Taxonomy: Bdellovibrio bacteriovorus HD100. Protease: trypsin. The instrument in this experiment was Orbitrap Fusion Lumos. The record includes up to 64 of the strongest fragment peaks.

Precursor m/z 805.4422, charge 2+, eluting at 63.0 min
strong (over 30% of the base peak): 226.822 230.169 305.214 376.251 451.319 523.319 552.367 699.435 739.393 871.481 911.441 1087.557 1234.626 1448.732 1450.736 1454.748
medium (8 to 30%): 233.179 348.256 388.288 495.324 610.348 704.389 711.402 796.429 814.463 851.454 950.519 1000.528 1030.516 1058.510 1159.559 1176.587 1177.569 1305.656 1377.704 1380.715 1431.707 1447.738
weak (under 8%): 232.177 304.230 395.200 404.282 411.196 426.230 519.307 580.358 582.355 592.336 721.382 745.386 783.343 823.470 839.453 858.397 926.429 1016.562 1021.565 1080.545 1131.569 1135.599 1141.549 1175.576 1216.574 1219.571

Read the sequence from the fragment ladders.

Precursor at m/z 805.4422 and 2+, hence neutral mass 1608.870 Da.

y ladder as read from the C-terminus, with water plus a proton (19.018) as the base:
y1 451.319: +432.301 = K(+304.21)
y2 552.367: +101.048 = T
y3 699.435: +147.068 = F
y4 814.463: +115.028 = D
y5 871.481: +57.018 = G
y6 1000.528: +129.047 = E
y7 1087.557: +87.029 = S
y8 1234.626: +147.069 = F
Remainder from the last y ion to MH+: 375.25 = A with the terminal +304.21

Here is the b series, read from the N-terminus and starting from a proton (1.007):
b1 376.251: +375.244 = A with the terminal +304.21
b2 523.319: +147.068 = F
b3 610.348: +87.029 = S
b4 739.393: +129.045 = E
b6 911.441: +172.048 = possibly D + G
b7 1058.510: +147.069 = F
b8 1159.559: +101.049 = T
From the last b ion to the whole peptide (MH+, less water): 432.31 = K(+304.21)

Matched to [+304.2071]-AFSEGDFTK[+304.2071], 1608.864 Da calc.

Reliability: near certain, 99%
Assignments: cleaved tag (305.214), a1+ (348.256), b1+ (376.251), y1+ (451.319), a2+ (495.324), b2+ (523.319), y2+ (552.367), a3+ (582.355), b3-H2O+ (592.336), b3+ (610.348), y3+ (699.435), a4+ (711.402), b4-H2O+ (721.382), b4+ (739.393), y4+ (814.463), y5+ (871.481), b6+ (911.441), y6+ (1000.528), a7+ (1030.516), b7+ (1058.510), y7+ (1087.557), a8+ (1131.569), b8-H2O+ (1141.549), b8+ (1159.559), y8+ (1234.626)
Apparently also in the isolation window: [+304.2071]-VDGQFVANPTPQQM[+15.9949]EK[+304.2071] (3+), giving b2+ (519.307), y2+ (580.358), b4+ (704.389), b5+ (851.454), b6+ (950.519), b7+ (1021.565), b8+ (1135.599)